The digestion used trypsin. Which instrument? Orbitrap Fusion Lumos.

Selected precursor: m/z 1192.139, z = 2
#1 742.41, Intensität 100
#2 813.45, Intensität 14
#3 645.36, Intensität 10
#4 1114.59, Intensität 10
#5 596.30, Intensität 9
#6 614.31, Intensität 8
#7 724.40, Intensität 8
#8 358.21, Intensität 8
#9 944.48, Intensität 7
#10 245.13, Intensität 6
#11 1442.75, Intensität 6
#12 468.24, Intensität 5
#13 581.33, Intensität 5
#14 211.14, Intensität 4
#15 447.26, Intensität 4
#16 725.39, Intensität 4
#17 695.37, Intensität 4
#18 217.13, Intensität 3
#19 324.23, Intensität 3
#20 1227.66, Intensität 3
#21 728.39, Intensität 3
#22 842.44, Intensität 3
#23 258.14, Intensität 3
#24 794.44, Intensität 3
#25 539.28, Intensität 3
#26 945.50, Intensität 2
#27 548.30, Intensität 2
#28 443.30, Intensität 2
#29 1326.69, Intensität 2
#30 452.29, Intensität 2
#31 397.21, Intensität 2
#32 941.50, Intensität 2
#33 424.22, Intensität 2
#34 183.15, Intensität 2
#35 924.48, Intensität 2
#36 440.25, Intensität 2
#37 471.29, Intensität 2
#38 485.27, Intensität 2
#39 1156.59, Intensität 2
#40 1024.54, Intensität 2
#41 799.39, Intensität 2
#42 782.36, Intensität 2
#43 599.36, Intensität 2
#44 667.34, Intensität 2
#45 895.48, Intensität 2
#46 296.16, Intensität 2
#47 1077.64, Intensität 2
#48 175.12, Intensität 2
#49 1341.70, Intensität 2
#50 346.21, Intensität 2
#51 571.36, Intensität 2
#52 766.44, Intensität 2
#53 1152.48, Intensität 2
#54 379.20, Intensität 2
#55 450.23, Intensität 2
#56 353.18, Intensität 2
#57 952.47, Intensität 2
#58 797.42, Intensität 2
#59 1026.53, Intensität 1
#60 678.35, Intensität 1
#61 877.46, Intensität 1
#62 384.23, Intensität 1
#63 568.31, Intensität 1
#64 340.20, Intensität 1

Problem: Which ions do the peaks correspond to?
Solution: internal PL-CO at 183.15; internal PL at 211.14; a_2+ at 217.13; b_2+ at 245.13; y_2-NH3+ at 258.14; internal PPT at 296.16; internal PLL at 324.23; b_3-H2O+ at 340.20; y_3+ at 346.21; b_3+ at 358.21; internal PPTT at 397.21; a_4+ at 443.30; y_4+ at 447.26; internal PLLGA at 452.29; internal PPTTA at 468.24; b_4+ at 471.29; y_5+ at 548.30; a_6+ at 571.36; internal PLLGAE at 581.33; internal PPTTAQ at 596.30; b_6+ at 599.36; y_6+ at 645.36; y_7-H2O+ at 724.40; y_7-NH3+ at 725.39; b_7+ at 728.39; y_7+ at 742.41; y_8+ at 813.45; b_8+ at 842.44; b_9-NH3+ at 924.48; b_9+ at 941.50; y_9+ at 944.48; b_10-H2O+ at 1024.54; y_11+ at 1114.59; b_11+ at 1156.59; y_12+ at 1227.66; b_13+ at 1326.69; y_13+ at 1341.70; y_14+ at 1442.75

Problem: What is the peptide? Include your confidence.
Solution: FPLLGAENVTNLGIMAPPTTAQK, probability 99%

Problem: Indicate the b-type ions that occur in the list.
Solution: b2, b3, b4, b6, b7, b8, b9, b11 and b13.